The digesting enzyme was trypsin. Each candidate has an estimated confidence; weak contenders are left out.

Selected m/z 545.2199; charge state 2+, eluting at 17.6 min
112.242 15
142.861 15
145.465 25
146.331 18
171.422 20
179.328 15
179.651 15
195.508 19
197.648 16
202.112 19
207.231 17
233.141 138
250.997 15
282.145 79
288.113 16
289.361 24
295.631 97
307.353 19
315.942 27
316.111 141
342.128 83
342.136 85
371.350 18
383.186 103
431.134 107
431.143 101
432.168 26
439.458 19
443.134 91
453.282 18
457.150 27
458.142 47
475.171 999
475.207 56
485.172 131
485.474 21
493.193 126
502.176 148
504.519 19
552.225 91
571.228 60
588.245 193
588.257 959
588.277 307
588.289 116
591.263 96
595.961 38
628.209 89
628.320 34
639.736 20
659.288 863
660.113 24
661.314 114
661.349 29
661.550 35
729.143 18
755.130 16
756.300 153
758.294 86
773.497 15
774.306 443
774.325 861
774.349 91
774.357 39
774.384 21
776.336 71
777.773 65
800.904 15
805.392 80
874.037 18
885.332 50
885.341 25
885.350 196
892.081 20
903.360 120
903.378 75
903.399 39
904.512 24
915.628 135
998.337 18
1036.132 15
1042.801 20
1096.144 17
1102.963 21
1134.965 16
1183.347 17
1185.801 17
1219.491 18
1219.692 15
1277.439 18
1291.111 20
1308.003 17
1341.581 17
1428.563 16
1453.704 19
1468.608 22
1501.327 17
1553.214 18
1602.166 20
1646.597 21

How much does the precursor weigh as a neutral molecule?
1088.425 Da; that is (m/z − 1.00728) times 2.

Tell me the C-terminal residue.
Residue: arginine (R).

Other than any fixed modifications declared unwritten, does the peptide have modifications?
Yes, modified as follows: phosphorylation on Y7.

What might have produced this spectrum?
DAEDAIY(+79.97)GR
Posterior probability: 0.99

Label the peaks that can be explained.
316.111 b3, 431.143 b4, 458.142 y3-NH3, 475.171 y3, 502.176 b5, 571.228 y4-NH3, 588.257 y4, 659.288 y5, 756.300 y6-H2O, 774.325 y6, 885.350 y7-H2O, 903.360 y7